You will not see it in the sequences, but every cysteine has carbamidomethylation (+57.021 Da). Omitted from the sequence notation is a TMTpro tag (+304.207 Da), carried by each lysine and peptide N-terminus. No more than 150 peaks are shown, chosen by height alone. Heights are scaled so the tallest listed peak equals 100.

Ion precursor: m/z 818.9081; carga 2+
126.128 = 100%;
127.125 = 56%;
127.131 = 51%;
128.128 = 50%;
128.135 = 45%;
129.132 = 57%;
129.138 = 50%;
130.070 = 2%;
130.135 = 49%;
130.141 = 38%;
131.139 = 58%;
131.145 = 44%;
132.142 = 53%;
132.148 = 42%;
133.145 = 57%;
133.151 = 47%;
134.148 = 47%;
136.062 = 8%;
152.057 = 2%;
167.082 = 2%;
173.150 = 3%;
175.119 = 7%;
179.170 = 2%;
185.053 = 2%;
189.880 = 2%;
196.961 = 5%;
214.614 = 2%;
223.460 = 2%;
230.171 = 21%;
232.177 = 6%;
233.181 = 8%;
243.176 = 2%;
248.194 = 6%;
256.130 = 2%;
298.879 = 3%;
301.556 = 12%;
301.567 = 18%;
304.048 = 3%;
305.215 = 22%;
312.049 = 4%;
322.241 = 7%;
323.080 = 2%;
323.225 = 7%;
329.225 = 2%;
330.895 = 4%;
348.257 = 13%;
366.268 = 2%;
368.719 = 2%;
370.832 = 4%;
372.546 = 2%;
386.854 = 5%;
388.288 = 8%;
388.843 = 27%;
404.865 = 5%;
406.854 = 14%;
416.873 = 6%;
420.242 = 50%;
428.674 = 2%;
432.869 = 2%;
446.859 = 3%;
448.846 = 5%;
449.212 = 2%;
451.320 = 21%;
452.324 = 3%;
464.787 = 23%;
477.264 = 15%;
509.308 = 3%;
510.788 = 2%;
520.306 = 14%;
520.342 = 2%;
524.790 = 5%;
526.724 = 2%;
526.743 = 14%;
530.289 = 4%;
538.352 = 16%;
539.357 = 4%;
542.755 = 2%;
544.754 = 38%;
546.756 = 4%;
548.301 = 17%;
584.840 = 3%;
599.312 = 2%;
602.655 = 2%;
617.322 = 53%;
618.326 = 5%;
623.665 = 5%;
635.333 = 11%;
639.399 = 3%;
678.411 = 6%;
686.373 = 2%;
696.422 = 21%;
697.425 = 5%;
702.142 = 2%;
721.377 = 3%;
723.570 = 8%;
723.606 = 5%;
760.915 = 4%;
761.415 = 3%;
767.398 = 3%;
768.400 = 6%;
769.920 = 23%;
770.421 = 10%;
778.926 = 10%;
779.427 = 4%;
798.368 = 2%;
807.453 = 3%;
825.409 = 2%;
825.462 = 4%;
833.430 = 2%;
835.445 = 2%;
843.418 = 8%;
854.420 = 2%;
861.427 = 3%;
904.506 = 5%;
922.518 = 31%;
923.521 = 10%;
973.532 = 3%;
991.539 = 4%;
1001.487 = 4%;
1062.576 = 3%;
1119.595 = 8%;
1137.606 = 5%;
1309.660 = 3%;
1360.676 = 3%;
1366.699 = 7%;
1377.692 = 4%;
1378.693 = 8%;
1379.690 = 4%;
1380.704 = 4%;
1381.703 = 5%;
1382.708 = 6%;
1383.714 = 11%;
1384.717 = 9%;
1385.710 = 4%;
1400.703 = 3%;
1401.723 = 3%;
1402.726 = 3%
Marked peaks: reporter ion (126.128) | reporter ion (131.139) | reporter ion (133.145) | reporter ion (129.132) | reporter ion (127.125) | reporter ion (132.142) | b(4)-H3PO4 (617.322) | reporter ion (127.131) | reporter ion (128.128) | reporter ion (129.138) | b(1) (420.242) | reporter ion (130.135) | reporter ion (134.148) | reporter ion (133.151) | reporter ion (128.135) | reporter ion (131.145) | reporter ion (132.148) | reporter ion (130.141) | y(6) (922.518) | parent-H3PO4(2+) (769.920) | whole tag (305.215) | y(4) (696.422) | y(1) (451.320) | b(3) (548.301) | y(2) (538.352) | b(2) (477.264) | a(3) (520.306) | parent-H3PO4(2+) M+1 (770.421) | y(6) M+1 (923.521) | b(6)-H3PO4 (843.418) | y(9)-H3PO4 (1119.595) | y(4)-H2O (678.411) | y(4) M+1 (697.425) | b(4)-H3PO4 M+1 (618.326) | y(6)-H2O (904.506) | b(8)-H3PO4 (1001.487) | y(2) M+1 (539.357) | b(3)-H2O (530.289) | y(7)-H3PO4 (991.539) | y(5) (825.462) | y(1) M+1 (452.324) | y(8)-H3PO4 (1062.576) | y(5)-H2O (807.453) | y(3) (639.399) | y(2)-H2O (520.342)
Sequence: DGAS[Phospho]PEGTSK, probability 99%
Molecular formula: C53[13C]14H112N13[15N]4O27P; Monoisotopic mass: 1635.8002 Da; Cleavages seen: 9 of 9; Protein match: Adhesion G protein-coupled receptor L3 (Adgrl3, Q80TS3); Residues: 1519-1528; Organism: Mus musculus; Observed mass: 1635.802 Da

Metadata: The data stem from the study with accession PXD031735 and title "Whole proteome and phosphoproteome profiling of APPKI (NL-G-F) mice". Sample species: Mus musculus. Sample details: material: brain. Digested with trypsin. Instrument: Q Exactive HF, HCD.